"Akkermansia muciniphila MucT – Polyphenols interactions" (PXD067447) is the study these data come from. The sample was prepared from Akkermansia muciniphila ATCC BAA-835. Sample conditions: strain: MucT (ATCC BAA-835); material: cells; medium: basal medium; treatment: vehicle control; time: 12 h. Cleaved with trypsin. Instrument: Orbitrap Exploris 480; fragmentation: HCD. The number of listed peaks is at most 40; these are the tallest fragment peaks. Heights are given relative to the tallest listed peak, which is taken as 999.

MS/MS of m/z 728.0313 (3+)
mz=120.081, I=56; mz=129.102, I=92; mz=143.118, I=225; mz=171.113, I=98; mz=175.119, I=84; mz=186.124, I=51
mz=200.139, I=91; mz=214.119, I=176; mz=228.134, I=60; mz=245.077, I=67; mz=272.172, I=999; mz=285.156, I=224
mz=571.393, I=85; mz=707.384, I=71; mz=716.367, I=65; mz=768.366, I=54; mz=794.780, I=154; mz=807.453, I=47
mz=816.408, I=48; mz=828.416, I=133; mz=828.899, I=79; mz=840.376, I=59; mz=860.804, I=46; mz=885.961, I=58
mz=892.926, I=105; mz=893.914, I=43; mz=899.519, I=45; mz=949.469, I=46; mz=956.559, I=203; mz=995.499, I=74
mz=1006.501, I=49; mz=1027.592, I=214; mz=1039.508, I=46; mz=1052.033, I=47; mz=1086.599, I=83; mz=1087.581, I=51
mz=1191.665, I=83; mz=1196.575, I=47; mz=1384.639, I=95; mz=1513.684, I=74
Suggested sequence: GINLEGMTVEVAKHMNADPR
Confidence: probable
Modified residues: none | Molecular formula: C91H152N28O30S2 | Mass error: +2.3 ppm | Matched intensity: 46% | Cleavages seen: 7 of 19 | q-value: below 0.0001 | From protein: OsmC family protein (Amuc_0342, B2UMX5) | Position in protein: 66-85
What each peak is:
a2+	143.118
b2+	171.113
y1+	175.119
int(AK)	200.139
int(IN)	228.134
y2+	272.172
b3+	285.156
y7+	840.376
y16++	892.926
y17++	949.469
y9+	1039.508